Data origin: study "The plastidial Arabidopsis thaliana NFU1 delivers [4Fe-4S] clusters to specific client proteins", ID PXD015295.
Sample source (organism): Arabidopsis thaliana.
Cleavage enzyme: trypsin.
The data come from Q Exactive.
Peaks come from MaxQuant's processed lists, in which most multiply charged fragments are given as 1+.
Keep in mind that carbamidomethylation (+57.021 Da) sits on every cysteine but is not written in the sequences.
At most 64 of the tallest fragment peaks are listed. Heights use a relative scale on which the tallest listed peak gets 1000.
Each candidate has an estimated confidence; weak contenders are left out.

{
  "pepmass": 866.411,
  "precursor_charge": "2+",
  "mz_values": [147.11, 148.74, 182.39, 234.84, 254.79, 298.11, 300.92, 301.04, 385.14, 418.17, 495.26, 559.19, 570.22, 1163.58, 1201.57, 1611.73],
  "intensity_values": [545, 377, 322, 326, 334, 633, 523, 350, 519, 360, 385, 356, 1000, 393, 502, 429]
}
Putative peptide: no peptide assigned
Observed mass: 1730.807 Da